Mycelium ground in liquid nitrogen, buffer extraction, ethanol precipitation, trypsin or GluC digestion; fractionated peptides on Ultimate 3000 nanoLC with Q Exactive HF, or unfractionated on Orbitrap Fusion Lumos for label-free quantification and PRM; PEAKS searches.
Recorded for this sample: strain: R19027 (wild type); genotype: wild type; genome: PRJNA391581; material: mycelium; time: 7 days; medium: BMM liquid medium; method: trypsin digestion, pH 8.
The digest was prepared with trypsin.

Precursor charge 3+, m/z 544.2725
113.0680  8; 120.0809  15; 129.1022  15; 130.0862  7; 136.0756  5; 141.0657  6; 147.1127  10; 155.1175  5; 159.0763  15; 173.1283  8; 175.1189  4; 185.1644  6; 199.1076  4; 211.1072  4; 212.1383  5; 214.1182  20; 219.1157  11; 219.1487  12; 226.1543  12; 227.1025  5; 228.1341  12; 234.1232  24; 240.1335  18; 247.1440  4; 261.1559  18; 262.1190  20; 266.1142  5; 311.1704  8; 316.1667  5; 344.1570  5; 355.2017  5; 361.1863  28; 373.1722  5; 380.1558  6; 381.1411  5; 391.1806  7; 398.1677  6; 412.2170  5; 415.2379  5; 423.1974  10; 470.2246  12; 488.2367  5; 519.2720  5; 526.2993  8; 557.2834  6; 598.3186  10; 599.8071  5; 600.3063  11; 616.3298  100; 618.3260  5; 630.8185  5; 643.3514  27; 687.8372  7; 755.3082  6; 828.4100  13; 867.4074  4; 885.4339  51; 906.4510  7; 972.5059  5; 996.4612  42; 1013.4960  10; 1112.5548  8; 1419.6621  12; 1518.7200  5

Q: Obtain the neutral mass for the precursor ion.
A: 1629.796 Da, from (m/z − 1.00728) × 3.

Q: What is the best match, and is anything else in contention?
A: GTVNFVQGPDPKEDK
Probability: 99%

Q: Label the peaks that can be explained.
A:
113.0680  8 [none]; 120.0809  15 [Imm-F]; 129.1022  15 [y1-H2O]; 130.0862  7 [y1-NH3]; 136.0756  5 [none]; 141.0657  6 [b2-H2O]; 147.1127  10 [y1]; 155.1175  5 [none]; 159.0763  15 [b2]; 173.1283  8 [none]; 175.1189  4 [none]; 185.1644  6 [none]; 199.1076  4 [none]; 211.1072  4 [none]; 212.1383  5 [none]; 214.1182  20 [internal VN]; 219.1157  11 [none]; 219.1487  12 [internal FV-CO]; 226.1543  12 [internal PK]; 227.1025  5 [none]; 228.1341  12 [internal VQ]; 234.1232  24 [internal NF-CO]; 240.1335  18 [b3-H2O]; 247.1440  4 [internal FV]; 261.1559  18 [none]; 262.1190  20 [internal NF]; 266.1142  5 [none]; 311.1704  8 [none]; 316.1667  5 [none]; 344.1570  5 [none]; 355.2017  5 [none]; 361.1863  28 [internal VNF]; 373.1722  5 [y3-H2O]; 380.1558  6 [none]; 381.1411  5 [none]; 391.1806  7 [y3]; 398.1677  6 [internal QGPD]; 412.2170  5 [none]; 415.2379  5 [none]; 423.1974  10 [none]; 470.2246  12 [internal DPKE]; 488.2367  5 [none]; 519.2720  5 [y4]; 526.2993  8 [none]; 557.2834  6 [none]; 598.3186  10 [y5-H2O]; 599.8071  5 [none]; 600.3063  11 [b6-H2O]; 616.3298  100 [y5]; 618.3260  5 [b6]; 630.8185  5 [none]; 643.3514  27 [none]; 687.8372  7 [none]; 755.3082  6 [none]; 828.4100  13 [y7]; 867.4074  4 [y8-H2O]; 885.4339  51 [y8]; 906.4510  7 [none]; 972.5059  5 [none]; 996.4612  42 [y9-NH3]; 1013.4960  10 [y9]; 1112.5548  8 [b11]; 1419.6621  12 [none]; 1518.7200  5 [none]